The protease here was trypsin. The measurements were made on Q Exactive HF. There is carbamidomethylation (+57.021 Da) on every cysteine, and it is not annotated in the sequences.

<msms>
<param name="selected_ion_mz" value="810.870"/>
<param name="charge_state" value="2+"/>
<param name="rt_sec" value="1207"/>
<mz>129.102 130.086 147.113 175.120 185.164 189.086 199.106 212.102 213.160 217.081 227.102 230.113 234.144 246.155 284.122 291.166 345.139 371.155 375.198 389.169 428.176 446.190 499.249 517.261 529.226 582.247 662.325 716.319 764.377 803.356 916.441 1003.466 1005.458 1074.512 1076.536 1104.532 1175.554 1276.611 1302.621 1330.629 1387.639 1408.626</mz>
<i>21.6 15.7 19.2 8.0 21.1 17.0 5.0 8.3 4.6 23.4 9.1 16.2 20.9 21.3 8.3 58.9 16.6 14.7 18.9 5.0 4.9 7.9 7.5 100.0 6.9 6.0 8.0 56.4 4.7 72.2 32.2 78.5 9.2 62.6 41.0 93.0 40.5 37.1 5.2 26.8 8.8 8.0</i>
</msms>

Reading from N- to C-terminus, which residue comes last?
Arginine, symbol R.

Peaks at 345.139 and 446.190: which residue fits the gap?
The gap comes to 101.051. The residue that fits is threonine (T), residue mass 101.048.

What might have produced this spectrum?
{"SEQTTASLSPEDEAR": 0.99}

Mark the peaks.
175.120  y1
246.155  y2
375.198  y3
716.319  y6
803.356  y7
916.441  y8
1003.466  y9
1074.512  y10
1175.554  y11
1276.611  y12
217.081  b2
345.139  b3
446.190  b4
1387.639  y13-NH3
428.176  b4-H2O
529.226  b5-H2O
189.086  a2
199.106  PE-CO internal
212.102  QT-H2O internal
227.102  PE internal
230.113  QT internal
Likely co-fragmented peptide: LVDDYRGEGVPEGSK, charge 2, m/z 810.90; its peaks: y1 147.113, b2 213.160, y2 234.144, y3 291.166, y5 517.261, b9 1005.458, b10 1104.532, b12 1330.629, y13 1408.626